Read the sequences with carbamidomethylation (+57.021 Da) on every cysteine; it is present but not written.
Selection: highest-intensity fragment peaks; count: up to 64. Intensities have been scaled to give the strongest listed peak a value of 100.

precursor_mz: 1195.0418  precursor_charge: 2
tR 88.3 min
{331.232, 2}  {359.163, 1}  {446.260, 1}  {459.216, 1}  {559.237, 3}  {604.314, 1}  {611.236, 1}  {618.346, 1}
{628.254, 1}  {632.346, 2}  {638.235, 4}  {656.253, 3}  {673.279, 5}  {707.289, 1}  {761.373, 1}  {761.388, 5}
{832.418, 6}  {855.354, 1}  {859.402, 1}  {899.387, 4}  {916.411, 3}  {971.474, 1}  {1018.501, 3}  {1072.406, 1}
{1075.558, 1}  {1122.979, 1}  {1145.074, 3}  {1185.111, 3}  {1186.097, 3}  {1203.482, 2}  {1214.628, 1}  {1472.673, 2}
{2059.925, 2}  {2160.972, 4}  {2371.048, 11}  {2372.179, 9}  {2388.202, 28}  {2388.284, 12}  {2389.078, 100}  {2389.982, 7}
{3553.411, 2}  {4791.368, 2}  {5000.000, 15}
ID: LDTNDNPFGDNPAWAEWDAIK (99%)
Mods: none
Calculated mass: 2388.0659 Da
Precursor mass error: +1.3 ppm
Matched intensity: 55%
Backbone bonds with an ion: 12 of 20
Ions assigned:
ion	m/z
y3 +AIK	331.23
y4 +D	446.26
y5 +W	632.35
y6 +E	761.39
y7 +A	832.42
y8 +W	1018.50
y13	1472.67
y18	2059.93
y19 +T	2160.97
b5	559.24
b6 +N	673.28
b11	1203.48
b6-NH3	656.25
b8-H2O	899.39
b10-NH3	1072.41
parent	2389.08

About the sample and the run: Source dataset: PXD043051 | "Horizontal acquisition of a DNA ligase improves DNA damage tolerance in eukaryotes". Sample origin: Adineta vaga. Sample details: material: whole animal soluble protein extract. The digestion used trypsin. MS/MS acquired on timsTOF Pro.